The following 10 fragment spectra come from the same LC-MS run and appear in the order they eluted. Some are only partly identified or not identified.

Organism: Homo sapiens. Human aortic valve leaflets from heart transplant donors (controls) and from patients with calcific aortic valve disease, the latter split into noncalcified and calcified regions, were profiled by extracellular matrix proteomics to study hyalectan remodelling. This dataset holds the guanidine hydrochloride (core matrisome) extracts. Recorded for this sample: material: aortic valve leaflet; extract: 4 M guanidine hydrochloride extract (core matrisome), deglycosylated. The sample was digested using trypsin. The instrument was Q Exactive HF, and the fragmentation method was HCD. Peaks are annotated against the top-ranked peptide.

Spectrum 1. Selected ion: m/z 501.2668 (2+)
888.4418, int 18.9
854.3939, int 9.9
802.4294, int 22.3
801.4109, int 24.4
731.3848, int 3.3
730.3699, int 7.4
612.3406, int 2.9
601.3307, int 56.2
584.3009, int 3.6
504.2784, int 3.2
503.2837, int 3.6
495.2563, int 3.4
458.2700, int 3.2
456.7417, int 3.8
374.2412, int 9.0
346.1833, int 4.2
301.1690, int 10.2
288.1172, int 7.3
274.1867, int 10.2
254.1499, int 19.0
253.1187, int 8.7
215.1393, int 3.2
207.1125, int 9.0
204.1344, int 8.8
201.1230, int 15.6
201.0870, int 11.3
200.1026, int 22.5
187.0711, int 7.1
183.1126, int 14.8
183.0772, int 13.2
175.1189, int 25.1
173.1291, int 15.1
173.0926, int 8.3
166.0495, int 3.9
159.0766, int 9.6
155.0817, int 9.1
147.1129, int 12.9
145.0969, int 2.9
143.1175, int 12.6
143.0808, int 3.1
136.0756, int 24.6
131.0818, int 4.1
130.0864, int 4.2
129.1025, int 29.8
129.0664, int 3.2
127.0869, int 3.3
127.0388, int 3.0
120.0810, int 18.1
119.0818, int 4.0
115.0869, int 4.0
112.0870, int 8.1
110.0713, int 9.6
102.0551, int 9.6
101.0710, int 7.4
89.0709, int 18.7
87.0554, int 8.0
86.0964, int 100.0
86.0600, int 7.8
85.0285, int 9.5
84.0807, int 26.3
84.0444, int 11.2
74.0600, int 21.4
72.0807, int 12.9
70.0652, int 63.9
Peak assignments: y1+ +R = 175.1189, y2+ +V = 274.1867, y4+ +TE = 504.2784, y5+ +P = 601.3307, y5++ = 301.1690, y6+ +E = 730.3699, y7+ +A = 801.4109, y8+ +S = 888.4418, b2+ +LS = 201.1230, y5-NH3+ = 584.3009, b2-H2O+ = 183.1126, b3-H2O+ = 254.1499, a2+ = 173.1291, int. SA-CO = 131.0818, int. SA = 159.0766, int. AE-CO = 173.0926, int. AE-H2O = 183.0772, int. AE = 201.0870, int. SAE = 288.1172, immonium P = 70.0652, immonium V = 72.0807, immonium T = 74.0600, immonium E-H2O = 84.0444, immonium L/I = 86.0964, immonium E = 102.0551, immonium R-NH3 = 112.0870
Best match: LSAEPTEVR (99%)

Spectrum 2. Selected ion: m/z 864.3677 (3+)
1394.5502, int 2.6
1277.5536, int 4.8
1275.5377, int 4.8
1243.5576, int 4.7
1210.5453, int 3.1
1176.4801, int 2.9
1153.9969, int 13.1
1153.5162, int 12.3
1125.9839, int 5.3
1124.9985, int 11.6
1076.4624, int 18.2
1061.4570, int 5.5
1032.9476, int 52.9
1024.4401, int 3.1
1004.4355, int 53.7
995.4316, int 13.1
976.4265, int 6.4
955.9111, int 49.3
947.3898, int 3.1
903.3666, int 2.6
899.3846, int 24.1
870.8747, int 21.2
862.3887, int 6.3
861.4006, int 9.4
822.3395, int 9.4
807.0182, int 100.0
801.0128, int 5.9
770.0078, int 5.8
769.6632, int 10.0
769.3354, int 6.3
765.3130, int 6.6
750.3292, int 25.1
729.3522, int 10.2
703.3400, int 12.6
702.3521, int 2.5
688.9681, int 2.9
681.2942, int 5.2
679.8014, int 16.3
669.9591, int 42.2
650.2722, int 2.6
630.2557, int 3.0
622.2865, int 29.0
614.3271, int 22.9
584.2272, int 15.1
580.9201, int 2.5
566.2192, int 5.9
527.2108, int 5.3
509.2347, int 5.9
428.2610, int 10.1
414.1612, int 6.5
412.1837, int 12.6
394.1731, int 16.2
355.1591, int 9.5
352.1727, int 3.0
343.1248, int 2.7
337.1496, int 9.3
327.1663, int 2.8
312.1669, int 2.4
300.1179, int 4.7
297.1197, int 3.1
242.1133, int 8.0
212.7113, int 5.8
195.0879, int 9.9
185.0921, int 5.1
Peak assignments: nothing assigned
Best match: unidentified

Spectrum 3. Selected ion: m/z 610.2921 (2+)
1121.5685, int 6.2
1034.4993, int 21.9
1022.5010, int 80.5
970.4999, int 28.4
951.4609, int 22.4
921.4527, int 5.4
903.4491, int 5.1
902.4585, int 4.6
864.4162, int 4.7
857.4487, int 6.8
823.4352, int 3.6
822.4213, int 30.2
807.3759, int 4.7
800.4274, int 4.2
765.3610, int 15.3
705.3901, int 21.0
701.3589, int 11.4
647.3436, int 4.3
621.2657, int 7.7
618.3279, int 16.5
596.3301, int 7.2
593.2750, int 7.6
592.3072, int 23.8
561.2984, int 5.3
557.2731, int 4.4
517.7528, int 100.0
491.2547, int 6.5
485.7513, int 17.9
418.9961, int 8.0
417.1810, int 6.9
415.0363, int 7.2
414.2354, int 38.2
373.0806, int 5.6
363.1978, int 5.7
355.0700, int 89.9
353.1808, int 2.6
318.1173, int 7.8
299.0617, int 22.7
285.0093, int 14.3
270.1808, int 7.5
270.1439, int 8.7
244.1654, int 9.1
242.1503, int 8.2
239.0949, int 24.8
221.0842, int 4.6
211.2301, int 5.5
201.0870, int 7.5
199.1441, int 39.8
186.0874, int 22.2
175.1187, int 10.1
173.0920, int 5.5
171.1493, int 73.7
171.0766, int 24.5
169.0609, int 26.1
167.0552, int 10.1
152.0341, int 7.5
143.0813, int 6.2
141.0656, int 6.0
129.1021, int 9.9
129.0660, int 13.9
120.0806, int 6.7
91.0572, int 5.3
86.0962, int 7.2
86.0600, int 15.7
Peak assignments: nothing assigned
Best match: unidentified

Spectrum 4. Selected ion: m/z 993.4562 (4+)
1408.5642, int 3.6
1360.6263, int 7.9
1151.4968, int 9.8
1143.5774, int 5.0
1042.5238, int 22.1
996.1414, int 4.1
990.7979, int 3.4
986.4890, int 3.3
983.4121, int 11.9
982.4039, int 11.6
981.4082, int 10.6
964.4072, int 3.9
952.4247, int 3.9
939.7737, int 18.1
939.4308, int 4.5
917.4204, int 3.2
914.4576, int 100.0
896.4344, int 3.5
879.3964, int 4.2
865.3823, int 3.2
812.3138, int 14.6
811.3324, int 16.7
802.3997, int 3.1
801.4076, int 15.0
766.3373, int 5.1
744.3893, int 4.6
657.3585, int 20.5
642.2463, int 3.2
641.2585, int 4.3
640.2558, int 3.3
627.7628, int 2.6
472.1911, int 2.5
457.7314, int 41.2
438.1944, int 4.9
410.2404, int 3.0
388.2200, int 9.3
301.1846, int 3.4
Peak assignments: nothing assigned
Best match: no confident match

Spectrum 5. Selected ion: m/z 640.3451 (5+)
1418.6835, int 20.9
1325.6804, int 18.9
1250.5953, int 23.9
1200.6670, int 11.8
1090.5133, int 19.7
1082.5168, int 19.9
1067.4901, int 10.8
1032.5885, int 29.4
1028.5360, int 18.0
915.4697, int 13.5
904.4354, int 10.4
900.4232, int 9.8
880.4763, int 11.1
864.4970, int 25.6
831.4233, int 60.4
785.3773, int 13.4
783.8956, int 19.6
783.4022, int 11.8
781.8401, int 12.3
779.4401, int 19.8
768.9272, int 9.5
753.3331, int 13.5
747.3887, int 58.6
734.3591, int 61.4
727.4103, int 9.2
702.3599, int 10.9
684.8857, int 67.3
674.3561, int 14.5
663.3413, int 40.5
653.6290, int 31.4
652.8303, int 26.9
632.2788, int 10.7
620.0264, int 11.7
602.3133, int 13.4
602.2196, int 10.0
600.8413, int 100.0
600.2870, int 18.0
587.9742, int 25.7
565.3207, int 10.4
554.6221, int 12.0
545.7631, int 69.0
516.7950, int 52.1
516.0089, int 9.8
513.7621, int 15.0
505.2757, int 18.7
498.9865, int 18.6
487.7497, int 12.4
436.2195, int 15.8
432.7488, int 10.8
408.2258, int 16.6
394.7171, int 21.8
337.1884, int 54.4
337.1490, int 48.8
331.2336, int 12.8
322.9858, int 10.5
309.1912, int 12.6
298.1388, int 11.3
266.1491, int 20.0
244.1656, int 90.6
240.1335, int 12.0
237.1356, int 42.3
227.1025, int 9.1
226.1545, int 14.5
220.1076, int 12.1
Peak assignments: y2+ +PK = 244.1656, y6+ = 674.3561, y9+ +PKE = 1028.5360, y12+ +PEA = 1325.6804, y12++ = 663.3413, y14++ +PA = 747.3887, y16++ +PA = 831.4233, y16+++ = 554.6221, y18++ +PA = 915.4697, b9+ = 864.4970, b9++ = 432.7488, b11+ +PA = 1032.5885, b11++ = 516.7950, b12++ +P = 565.3207, b13+ +A = 1200.6670, b13++ = 600.8413, b15++ +PA = 684.8857, b17++ +PA = 768.9272, y2-H2O+ = 226.1545, y7-H2O+ = 785.3773, b2-H2O+ = 240.1335, int. PE = 227.1025, int. PAP = 266.1491, int. APE = 298.1388, int. PAPA = 337.1884, int. PAPAPA = 505.2757
Best match: KEAAKPAPAPAPAPAPAPAPAPEAPKEPAFDPK (90%)

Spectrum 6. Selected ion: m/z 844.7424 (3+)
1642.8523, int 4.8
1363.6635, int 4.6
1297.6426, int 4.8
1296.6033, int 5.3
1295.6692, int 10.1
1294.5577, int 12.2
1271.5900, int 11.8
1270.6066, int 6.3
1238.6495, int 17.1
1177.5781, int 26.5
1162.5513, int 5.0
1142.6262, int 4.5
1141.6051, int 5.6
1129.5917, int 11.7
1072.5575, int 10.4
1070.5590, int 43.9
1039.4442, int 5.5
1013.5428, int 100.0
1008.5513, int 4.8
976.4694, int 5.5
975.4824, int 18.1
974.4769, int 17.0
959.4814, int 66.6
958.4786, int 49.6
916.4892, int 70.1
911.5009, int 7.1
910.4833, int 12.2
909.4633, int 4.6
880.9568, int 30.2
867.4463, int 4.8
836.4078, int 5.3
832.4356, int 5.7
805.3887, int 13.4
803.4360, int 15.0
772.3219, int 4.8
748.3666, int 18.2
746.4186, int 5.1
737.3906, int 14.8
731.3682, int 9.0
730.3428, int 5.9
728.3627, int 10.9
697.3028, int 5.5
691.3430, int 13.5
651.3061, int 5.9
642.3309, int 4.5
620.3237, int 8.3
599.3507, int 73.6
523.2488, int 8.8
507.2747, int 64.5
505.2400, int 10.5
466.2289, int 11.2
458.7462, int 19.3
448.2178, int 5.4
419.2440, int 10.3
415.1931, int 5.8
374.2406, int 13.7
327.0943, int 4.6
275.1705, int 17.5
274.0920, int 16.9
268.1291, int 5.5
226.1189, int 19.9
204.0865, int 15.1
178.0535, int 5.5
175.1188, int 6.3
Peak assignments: nothing assigned
Best match: unassigned

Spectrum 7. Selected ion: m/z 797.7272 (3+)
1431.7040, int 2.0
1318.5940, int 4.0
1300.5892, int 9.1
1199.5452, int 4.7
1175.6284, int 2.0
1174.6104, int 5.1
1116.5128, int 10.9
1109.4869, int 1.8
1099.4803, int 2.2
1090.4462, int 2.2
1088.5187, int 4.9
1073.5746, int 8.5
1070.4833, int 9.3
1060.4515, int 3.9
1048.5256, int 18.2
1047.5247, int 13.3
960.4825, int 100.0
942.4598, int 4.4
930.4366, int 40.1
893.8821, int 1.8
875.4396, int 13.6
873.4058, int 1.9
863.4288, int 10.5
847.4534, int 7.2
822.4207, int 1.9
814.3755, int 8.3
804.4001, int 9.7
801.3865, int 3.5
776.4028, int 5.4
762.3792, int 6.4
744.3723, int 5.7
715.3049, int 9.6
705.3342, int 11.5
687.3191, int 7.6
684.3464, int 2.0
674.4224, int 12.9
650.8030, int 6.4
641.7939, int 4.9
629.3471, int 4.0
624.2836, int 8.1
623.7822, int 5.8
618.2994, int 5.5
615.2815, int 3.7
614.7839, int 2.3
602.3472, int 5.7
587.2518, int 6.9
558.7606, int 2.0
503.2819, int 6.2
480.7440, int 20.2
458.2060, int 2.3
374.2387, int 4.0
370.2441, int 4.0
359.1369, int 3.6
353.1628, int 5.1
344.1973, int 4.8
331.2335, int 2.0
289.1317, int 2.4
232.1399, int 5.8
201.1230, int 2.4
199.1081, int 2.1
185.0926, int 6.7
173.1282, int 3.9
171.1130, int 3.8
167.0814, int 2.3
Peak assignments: y3+ +QVK = 374.2387, y4+ +E = 503.2819, y5+ +V = 602.3472, y6+ +C[Carbamidomethyl] = 762.3792, y7+ +T = 863.4288, y8+ +P = 960.4825, y8++ = 480.7440, y9+ +L = 1073.5746, y10+ +T = 1174.6104, b3+ +KIQ = 370.2441, b5+ +C[Carbamidomethyl]V = 629.3471, b6+ +D = 744.3723, b7+ +G = 801.3865, b8+ +E = 930.4366, b9+ +W = 1116.5128, b9++ = 558.7606, b11+ +TT = 1318.5940, b12+ +L = 1431.7040, y8-H2O+ = 942.4598, y15-NH3++ = 873.4058, b9-NH3+ = 1099.4803, b10-H2O+ = 1199.5452, b11-H2O+ = 1300.5892, b11-H2O++ = 650.8030, a9+ = 1088.5187, int. PT-CO = 171.1130, int. PT = 199.1081, int. PTC[Carbamidomethyl] = 359.1369, int. PTC[Carbamidomethyl]V = 458.2060, int. PTC[Carbamidomethyl]VE = 587.2518, int. PTC[Carbamidomethyl]VEQ = 715.3049
Best match: KIQC[Carbamidomethyl]VDGEWTTLPTC[Carbamidomethyl]VEQVK (99%)

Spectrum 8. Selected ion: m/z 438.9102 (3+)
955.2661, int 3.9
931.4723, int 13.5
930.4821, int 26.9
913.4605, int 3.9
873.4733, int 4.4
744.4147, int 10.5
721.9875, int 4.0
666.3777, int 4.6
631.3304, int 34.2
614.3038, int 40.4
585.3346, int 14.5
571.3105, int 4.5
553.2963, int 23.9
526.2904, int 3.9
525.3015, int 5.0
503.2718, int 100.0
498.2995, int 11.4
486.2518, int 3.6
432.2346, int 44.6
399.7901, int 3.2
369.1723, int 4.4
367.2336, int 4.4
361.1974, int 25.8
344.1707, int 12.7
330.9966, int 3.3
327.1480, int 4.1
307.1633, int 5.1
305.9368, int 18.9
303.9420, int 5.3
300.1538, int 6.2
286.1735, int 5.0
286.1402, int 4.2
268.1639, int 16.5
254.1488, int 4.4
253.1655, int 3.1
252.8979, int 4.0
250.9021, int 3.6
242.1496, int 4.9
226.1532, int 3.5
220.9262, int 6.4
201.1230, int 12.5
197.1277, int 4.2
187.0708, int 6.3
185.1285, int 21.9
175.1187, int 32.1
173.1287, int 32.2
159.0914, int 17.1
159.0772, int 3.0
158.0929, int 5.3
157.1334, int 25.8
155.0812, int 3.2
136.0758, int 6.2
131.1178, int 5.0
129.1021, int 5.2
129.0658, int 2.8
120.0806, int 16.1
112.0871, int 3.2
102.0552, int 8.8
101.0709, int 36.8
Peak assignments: y1+ +R = 175.1187, y2+ +W = 361.1974, y3+ +A = 432.2346, y4+ +A = 503.2718, y5+ +Q = 631.3304, y6+ +L = 744.4147, y8+ +GE = 930.4821, b2+ +LA = 185.1285, b3+ +T = 286.1735, b6+ +VGE = 571.3105, y1-NH3+ = 158.0929, y2-NH3+ = 344.1707, y5-NH3+ = 614.3038, b3-H2O+ = 268.1639, b4-H2O+ = 367.2336, b6-H2O+ = 553.2963, b7-H2O+ = 666.3777, a2+ = 157.1334, int. GE-CO = 159.0772, int. TV-CO = 173.1287, int. GE = 187.0708, int. TV = 201.1230, int. LQ = 242.1496, int. VGE = 286.1402, int. GEL = 300.1538, immonium Q = 101.0709, immonium E = 102.0552, immonium R-NH3 = 112.0871, immonium W = 159.0914
Best match: LATVGELQAAWR (99%)

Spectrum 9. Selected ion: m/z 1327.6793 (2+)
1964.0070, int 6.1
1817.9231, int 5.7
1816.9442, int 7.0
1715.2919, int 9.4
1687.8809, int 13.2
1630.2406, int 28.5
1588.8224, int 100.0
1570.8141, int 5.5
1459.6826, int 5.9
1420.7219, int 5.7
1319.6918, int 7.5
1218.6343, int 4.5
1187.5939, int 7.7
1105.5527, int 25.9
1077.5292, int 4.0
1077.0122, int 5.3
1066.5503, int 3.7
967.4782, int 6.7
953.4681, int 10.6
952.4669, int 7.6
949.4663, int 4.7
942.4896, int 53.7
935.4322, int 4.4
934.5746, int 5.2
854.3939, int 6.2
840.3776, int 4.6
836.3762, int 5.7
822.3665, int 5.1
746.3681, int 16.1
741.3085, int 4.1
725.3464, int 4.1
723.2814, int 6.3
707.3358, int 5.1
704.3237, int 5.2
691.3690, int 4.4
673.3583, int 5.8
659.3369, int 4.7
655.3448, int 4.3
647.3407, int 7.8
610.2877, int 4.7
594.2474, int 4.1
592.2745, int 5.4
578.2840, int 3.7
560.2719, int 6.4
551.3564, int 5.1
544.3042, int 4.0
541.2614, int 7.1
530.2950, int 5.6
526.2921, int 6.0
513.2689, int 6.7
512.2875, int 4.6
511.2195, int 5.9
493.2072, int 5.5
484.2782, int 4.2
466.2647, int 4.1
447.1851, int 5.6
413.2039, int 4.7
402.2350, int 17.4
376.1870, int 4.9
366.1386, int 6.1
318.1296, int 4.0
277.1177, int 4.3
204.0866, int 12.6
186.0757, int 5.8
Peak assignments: y4+ = 402.2350, y5+ +Q = 530.2950, y6+ +E = 659.3369, y7+ +S = 746.3681, y9+ +PV = 942.4896, y10+ +Y = 1105.5527, y11+ +I = 1218.6343, y12+ +T = 1319.6918, y13+ +T = 1420.7219, y15+ +PA = 1588.8224, y16+ +V = 1687.8809, y17+ +E = 1816.9442, y18+ +F = 1964.0070, b5+ = 544.3042, b6+ +F = 691.3690, b8+ +FE = 967.4782, b9+ +V = 1066.5503, y5-H2O+ = 512.2875, y5-NH3+ = 513.2689, y15-H2O+ = 1570.8141, b5-H2O+ = 526.2921, b6-H2O+ = 673.3583, b8-H2O+ = 949.4663, int. FE = 277.1177, int. TES = 318.1296, int. FEV = 376.1870, int. PVSE = 413.2039, int. PATTI = 484.2782, int. ESFF = 511.2195, int. PVSEQ = 541.2614, int. PATTIY = 647.3407
Best match: IITESFFEVPATTIYPVSEQPSAK (99%)

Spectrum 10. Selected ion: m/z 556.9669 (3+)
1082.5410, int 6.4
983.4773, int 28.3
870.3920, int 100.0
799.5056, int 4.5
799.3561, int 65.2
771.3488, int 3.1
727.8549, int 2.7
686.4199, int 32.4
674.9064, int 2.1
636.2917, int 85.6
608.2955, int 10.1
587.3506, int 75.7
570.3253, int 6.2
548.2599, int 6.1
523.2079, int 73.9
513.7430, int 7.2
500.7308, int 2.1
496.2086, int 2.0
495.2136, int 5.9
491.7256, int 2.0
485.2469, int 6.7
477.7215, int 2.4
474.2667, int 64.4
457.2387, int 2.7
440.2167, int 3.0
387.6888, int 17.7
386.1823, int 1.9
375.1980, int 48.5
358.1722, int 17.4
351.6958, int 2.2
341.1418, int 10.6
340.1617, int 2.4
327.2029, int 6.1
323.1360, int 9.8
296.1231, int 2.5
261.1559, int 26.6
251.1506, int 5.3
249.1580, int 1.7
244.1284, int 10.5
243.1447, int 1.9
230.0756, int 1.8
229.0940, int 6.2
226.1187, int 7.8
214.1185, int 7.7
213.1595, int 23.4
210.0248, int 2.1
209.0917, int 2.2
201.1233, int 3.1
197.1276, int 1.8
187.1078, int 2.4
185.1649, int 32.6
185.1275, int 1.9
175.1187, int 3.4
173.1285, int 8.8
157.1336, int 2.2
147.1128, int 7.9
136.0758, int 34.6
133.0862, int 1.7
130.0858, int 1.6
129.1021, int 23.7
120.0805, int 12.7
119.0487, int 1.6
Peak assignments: y1+ +R = 175.1187, y4+ +TPT = 474.2667, y5+ +L = 587.3506, y6+ +V = 686.4199, y7+ +L = 799.5056, b8+ = 870.3920, b9+ +L = 983.4773, b10+ +V = 1082.5410, y4-NH3+ = 457.2387, y5-NH3+ = 570.3253
Best match: EQRNGPGMLVLTPTR (90%)